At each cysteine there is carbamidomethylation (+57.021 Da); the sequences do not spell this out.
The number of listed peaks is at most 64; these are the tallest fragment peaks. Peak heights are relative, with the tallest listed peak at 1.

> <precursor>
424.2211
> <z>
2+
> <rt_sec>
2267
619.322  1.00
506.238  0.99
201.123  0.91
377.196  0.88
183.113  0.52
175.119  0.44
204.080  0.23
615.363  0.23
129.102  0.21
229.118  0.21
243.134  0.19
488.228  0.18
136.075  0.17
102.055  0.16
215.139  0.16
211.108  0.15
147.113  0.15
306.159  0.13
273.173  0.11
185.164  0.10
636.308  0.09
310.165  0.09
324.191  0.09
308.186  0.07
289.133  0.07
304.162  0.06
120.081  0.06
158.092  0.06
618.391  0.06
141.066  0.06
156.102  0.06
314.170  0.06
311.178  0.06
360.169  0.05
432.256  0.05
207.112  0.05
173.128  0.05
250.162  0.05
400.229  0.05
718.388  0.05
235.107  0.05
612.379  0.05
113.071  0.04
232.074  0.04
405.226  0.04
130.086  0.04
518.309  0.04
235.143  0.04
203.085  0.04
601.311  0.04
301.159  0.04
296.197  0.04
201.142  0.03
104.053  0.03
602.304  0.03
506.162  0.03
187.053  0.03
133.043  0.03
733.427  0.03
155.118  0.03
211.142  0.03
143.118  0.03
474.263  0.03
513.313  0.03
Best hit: EVLEAMR 0.99
Modified residues: none
Elemental formula: C35H62N10O12S
Intensity explained: 65%
Bond coverage: 6 of 6
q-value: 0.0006
Neutral mass: 846.428 Da
Residues whose order the peaks leave open: none
Peak assignments:
y1	175.119
y2	306.159
y3	377.196
y4	506.238
y5	619.322
y5++	310.165
y6	718.388
b2	229.118
y1-NH3	158.092
y2-NH3	289.133
y3-NH3	360.169
y4-H2O	488.228
y5-H2O	601.311
y5-H2O++	301.159
b2-H2O	211.108
b3-H2O	324.191
a1	102.055
a2	201.123
internal-AM	203.085
internal-LE-CO	215.139
internal-LE	243.134
internal-LEA	314.170
M immonium	104.053

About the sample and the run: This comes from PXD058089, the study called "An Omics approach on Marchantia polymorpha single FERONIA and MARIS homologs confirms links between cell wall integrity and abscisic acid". Derived from Marchantia polymorpha. Recorded for this sample: run type: fraction series; material: thallus with rhizoids; pooled conditions: Tak-1, Tak-2, Mpfer-1, Mpmri-1; extract: strong cation exchange fractionation; fraction: SCX fraction 7. Digestion: trypsin. Tandem mass spectra were obtained on Q Exactive Plus by means of HCD fragmentation.